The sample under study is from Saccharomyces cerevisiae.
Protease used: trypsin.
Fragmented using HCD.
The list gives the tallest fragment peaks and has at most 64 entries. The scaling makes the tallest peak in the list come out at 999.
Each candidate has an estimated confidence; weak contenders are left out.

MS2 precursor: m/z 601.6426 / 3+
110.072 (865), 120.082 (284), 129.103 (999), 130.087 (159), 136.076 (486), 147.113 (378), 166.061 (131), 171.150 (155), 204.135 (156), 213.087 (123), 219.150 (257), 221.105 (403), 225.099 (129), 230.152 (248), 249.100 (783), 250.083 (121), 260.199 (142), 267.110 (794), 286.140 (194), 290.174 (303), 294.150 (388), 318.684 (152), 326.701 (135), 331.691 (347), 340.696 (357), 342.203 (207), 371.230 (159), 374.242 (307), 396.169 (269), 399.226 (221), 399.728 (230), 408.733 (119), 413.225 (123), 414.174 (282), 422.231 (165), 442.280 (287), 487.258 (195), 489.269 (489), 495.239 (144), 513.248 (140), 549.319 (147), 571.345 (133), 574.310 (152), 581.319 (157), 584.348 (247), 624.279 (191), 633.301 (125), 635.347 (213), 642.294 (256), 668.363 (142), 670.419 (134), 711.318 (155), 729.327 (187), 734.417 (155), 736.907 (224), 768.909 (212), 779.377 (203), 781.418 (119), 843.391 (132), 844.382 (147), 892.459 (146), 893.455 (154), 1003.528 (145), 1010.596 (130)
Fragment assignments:
mz,ion
147.113,y1 +K
294.150,y2 +M(+15.99)
635.347,y5 +DLI
734.417,y6 +V
489.269,y8++ +DK
581.319,y10++ +SP
768.909,y13++ +FVE
267.110,b2 +EH
414.174,b3 +F
513.248,b4 +V
642.294,b5 +E
729.327,b6 +S
129.103,y1-H2O
130.087,y1-NH3
230.152,y2-CH4SO
571.345,y5-CH4SO
670.419,y6-CH4SO
1010.596,y9-CH4SO
549.319,y10-CH4SO++
736.907,y13-CH4SO++
249.100,b2-H2O
396.169,b3-H2O
495.239,b4-H2O
624.279,b5-H2O
711.318,b6-H2O
633.301,b11-H2O++
213.087,internal-PD
342.203,internal-DLI
668.363,internal-PDKVDL
110.072,imm H
120.082,imm F
Best match: EHFVESPDKVDLIM(+15.99)K (confident)
Modifications: oxidation on M14; Elemental formula: C80H127N19O26S; Mass error: +7.7 ppm; Explained intensity: 58%; Backbone bonds with an ion: 10 of 14; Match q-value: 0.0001; Observed mass: 1801.906 Da; Order not shown by the fragments: E1-H2, D8-K9, D11-I13